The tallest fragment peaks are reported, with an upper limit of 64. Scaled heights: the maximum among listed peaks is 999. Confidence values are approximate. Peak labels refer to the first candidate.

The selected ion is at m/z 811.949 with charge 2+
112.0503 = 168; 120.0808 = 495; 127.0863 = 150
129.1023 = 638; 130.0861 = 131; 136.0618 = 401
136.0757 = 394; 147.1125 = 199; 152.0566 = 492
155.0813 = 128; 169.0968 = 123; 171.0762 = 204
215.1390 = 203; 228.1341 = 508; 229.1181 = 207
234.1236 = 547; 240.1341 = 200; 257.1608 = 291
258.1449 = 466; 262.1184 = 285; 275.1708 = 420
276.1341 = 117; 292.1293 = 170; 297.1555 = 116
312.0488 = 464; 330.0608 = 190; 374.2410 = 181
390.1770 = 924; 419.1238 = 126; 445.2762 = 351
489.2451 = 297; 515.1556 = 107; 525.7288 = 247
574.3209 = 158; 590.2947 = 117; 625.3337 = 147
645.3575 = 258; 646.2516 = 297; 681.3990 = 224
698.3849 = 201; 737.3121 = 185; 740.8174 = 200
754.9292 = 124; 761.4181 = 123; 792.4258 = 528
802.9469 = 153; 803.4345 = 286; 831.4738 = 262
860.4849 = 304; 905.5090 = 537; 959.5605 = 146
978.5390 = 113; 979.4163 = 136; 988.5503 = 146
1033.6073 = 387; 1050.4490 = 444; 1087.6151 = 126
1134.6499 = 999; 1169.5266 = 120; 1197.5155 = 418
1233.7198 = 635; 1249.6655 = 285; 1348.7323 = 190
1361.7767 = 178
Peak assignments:
imm(F): 120.0808
y1-H2O: 129.1023
y1-NH3: 130.0861
y1: 147.1125
int. QV: 228.1341
a2: 234.1236
y2-H2O: 257.1608
y2-NH3: 258.1449
b2: 262.1184
y2: 275.1708
int. FQ: 276.1341
y3: 374.2410
b3: 390.1770
y4: 445.2762
b4: 489.2451
y5: 574.3209
b5: 590.2947
b11++: 625.3337
y6: 645.3575
y12++: 681.3990
y13++: 754.9292
y7: 792.4258
p-H2O++: 802.9469
p-NH3++: 803.4345
b7: 831.4738
y8: 905.5090
b8: 978.5390
y9: 1033.6073
y10: 1134.6499
y11: 1233.7198
b11: 1249.6655
b12: 1348.7323
y12: 1361.7767
Assignment: NFQVTKLFAEAVQK - firm
PTMs: none
Elemental formula: C75H119N19O21
Calculated mass: 1621.8828 Da
Matched intensity: 62%
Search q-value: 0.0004
From protein: Carbamoyl-phosphate synthase [ammonia], mitochondrial (CPS1, P31327)
Protein positions: 1466-1479
Organism: Homo sapiens
Neutral mass: 1621.883 Da
Residues whose order the peaks leave open: none

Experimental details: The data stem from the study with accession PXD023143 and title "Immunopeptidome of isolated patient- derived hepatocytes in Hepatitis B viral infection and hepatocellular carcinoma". Organism: Homo sapiens. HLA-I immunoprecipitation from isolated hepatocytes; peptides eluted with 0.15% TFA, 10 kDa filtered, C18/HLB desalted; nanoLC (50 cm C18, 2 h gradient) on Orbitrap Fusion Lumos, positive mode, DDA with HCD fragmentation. Recorded for this sample: extract: HLA-I bound peptides (immunoprecipitation). No protease was used to prepare these peptides. Spectra from Orbitrap Fusion Lumos, fragmentation method HCD.